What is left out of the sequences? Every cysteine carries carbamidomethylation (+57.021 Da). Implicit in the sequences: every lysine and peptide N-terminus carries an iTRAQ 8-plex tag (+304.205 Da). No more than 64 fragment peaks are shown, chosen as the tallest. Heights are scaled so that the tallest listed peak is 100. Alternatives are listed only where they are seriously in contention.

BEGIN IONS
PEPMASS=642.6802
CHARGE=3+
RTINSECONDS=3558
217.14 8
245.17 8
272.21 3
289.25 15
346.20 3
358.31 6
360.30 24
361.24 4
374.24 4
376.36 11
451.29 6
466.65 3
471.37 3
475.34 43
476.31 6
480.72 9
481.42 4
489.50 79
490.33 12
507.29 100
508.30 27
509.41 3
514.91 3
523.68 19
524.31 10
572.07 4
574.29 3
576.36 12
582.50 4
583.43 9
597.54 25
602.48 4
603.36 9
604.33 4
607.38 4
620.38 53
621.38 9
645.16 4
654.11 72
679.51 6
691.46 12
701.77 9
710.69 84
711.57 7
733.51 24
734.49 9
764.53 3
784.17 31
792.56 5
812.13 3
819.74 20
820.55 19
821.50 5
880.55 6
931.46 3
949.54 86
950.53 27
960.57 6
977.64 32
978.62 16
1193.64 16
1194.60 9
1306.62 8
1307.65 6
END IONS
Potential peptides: {"AVTDEEPFLIFANR": "99%"}
Error: -0.7 ppm
Intensity explained: 85%
Backbone bonds with an ion: 11 of 13
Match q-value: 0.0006
Source protein: Prolow-density lipoprotein receptor-related protein 1 (Lrp1, G3V928)
Neutral mass: 1925.019 Da
Stretches of unproven order: N13-R14
Fragment matches: 272.21: y2-NH3, 289.25: y2, 360.30: y3, 361.24: y3 M+1, 376.36: b1, 475.34: b2, 476.31: b2 M+1, 489.50: y8^2+, 507.29: y4, 508.30: y4 M+1, 514.91: b7-H2O^2+, 523.68: b7^2+, 576.36: b3, 597.54: b8^2+, 602.48: y5-H2O, 603.36: y5-NH3, 604.33: y5-NH3 M+1, 620.38: y5, 621.38: y5 M+1, 654.11: b9^2+, 691.46: b4, 710.69: b10^2+, 733.51: y6, 734.49: y6 M+1, 784.17: b11^2+, 792.56: a5, 819.74: b12^2+, 880.55: y7, 931.46: b6-H2O, 949.54: b6, 950.53: b6 M+1, 960.57: y8-NH3, 977.64: y8, 978.62: y8 M+1, 1193.64: b8, 1194.60: b8 M+1, 1306.62: b9, 1307.65: b9 M+1

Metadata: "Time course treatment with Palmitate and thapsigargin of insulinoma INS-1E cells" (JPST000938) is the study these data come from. Sample source (organism): Rattus rattus. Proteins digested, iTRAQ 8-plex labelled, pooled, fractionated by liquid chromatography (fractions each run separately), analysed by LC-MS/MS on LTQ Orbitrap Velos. Experimental condition: material: INS-1E insulinoma cells; strain: INS-1E. Protease: trypsin. MS instrument: LTQ Orbitrap Velos | fragmentation: CID. Fragment tolerance: 0.5 m/z.